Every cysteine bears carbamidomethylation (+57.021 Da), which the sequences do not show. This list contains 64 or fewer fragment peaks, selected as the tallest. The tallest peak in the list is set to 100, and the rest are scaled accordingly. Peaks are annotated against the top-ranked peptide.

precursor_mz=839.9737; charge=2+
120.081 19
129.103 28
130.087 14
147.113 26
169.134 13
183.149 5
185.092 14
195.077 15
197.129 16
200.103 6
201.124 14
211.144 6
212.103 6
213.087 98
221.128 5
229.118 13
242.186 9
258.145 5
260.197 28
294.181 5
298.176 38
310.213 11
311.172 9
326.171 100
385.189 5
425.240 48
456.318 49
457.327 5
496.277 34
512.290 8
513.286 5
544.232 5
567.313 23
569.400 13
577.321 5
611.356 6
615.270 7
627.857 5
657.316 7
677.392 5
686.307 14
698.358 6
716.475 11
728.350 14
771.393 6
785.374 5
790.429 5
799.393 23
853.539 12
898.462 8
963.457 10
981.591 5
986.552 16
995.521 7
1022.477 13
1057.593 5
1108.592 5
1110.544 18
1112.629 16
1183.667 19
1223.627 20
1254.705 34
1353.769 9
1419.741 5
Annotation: 147.113 (y(1)) | 260.197 (y(2)) | 456.318 (y(4)) | 569.400 (y(5)) | 716.475 (y(6)) | 853.539 (y(7)) | 981.591 (y(8)) | 1112.629 (y(9)) | 1183.667 (y(10)) | 1254.705 (y(11)) | 627.857 (y(11)++) | 1353.769 (y(12)) | 677.392 (y(12)++) | 213.087 (b(2)) | 326.171 (b(3)) | 425.240 (b(4)) | 496.277 (b(5)) | 567.313 (b(6)) | 698.358 (b(7)) | 1110.544 (b(10)) | 1223.627 (b(11)) | 1419.741 (b(13)) | 129.103 (y(1)-H2O) | 130.087 (y(1)-NH3) | 242.186 (y(2)-H2O) | 195.077 (b(2)-H2O) | 185.092 (a(2)) | 298.176 (a(3)) | 169.134 (internal-PV-CO) | 183.149 (internal-PL-CO) | 197.129 (internal-PV) | 211.144 (internal-PL) | 310.213 (internal-PLV) | 544.232 (internal-MQHF) | 120.081 (imm(F))
Peptide: [Formyl]-SPLVAAMQHFLPVLK (0.90)
Modified residues: formylation on the N-terminus | Chemical formula: C79H127N19O19S | Calculated monoisotopic mass: 1677.9276 Da | Error: +3.1 ppm | Explained intensity: 76% | Protein: Importin-7 (Ipo7, Q9EPL8) | Protein positions: 168-182 | Organism: Mus musculus | Order not fixed by the main ion series: S1-P2, P12-V13

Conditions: The sample originates from Mus musculus. The sample: genotype: wild type. Proteins were cut into peptides with trypsin. Fragmented using HCD.